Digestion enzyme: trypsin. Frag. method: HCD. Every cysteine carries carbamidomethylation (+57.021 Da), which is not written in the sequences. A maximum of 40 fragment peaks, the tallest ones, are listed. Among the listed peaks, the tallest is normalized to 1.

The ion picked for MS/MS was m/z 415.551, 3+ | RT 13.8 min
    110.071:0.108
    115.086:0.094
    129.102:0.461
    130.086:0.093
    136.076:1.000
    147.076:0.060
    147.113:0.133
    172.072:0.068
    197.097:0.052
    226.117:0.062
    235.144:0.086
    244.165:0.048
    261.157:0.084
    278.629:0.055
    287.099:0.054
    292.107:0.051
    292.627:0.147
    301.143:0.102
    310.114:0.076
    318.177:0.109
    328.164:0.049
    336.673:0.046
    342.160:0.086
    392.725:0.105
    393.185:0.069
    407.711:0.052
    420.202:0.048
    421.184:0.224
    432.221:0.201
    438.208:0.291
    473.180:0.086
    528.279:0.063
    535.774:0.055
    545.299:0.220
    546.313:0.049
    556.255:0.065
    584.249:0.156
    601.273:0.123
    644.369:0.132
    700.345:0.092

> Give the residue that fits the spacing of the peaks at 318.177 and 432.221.
The gap equals 114.044 and corresponds to asparagine (N), which has a residue mass of 114.043.

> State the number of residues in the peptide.
A total of 11 residues.

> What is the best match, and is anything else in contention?
KGDHYVLNGNK
Conf.: 99%
Runners-up: nothing close

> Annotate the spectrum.
147.11 (y1); 261.16 (y2); 318.18 (y3); 432.22 (y4); 545.30 (y5); 644.37 (y6); 438.21 (b4); 601.27 (b5); 301.14 (b5²⁺); 700.35 (b6); 129.10 (y1-H2O); 130.09 (y1-NH3); 528.28 (y5-NH3); 420.20 (b4-H2O); 421.18 (b4-NH3); 584.25 (b5-NH3); 292.63 (b5-NH3²⁺); 342.16 (b6-NH3²⁺); 172.07 (int(NG)); 310.11 (int(GDH)); 473.18 (int(GDHY)); 110.07 (immonium H); 136.08 (immonium Y)

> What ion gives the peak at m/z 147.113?
The annotation at m/z 147.113 is y1, which stands for the last residue (K), charge 1+.

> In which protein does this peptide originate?
Isovaleryl-CoA dehydrogenase, mitochondrial (Ivd, Q9JHI5, Mus musculus), residues 184 to 194.

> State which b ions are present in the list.
b4, b5 and b6.